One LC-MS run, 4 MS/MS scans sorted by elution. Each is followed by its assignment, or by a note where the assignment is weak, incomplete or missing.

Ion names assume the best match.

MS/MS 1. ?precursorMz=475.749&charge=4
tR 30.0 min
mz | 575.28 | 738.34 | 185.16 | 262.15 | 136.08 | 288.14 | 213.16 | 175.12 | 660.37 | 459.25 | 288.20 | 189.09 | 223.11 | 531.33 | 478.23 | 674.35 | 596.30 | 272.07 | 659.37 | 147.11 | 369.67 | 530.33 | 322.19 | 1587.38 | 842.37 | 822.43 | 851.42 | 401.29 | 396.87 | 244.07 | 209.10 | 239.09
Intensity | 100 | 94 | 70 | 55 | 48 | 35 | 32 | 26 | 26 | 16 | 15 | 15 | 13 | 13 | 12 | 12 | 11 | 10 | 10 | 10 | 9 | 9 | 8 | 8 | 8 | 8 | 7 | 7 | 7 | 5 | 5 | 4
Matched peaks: no ion series assigned
Candidate peptides: no peptide assigned
Precursor neutral mass: 1898.967 Da

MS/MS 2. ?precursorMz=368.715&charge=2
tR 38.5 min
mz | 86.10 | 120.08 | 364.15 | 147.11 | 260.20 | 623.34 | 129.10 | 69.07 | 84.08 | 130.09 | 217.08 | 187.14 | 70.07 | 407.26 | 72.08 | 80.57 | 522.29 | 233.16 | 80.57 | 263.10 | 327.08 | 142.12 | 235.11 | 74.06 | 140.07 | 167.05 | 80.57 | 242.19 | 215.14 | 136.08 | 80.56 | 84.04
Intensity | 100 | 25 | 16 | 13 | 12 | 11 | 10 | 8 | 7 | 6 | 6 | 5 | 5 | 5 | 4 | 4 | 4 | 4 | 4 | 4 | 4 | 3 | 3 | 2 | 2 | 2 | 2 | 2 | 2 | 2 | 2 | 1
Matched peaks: no ion series assigned
Candidate peptides: none found
Precursor neutral mass: 735.415 Da

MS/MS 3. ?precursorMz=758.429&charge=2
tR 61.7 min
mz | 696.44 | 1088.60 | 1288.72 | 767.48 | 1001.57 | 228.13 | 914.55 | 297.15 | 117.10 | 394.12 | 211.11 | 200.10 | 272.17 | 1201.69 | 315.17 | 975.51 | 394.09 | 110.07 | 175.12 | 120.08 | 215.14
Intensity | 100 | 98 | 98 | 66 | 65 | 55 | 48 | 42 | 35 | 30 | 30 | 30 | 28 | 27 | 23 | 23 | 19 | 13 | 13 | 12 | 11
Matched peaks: no ion series assigned
Candidate peptides: no confident match
Precursor neutral mass: 1514.843 Da

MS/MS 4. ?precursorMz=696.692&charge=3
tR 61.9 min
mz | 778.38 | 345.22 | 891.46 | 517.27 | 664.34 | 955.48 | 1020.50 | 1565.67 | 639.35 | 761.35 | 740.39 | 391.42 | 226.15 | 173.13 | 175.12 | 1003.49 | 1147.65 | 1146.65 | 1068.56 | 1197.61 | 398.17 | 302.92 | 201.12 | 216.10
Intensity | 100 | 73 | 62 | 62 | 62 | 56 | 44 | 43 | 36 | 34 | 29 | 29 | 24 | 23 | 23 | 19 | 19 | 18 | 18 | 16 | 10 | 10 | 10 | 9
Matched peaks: no ion series assigned
Candidate peptides: no peptide assigned
Precursor neutral mass: 2087.054 Da

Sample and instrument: The material is from Bos taurus. The study asks how infection with the parasite Theileria annulata changes the protein cargo of extracellular vesicles released by host cells. EV were isolated from a bovine lymphosarcoma cell line (BL20) and the same line infected in vitro with T. annulata (TBL20), with six biological replicates each, and compared by label-free proteomics. Enzyme: trypsin. The measurements were made on Q Exactive.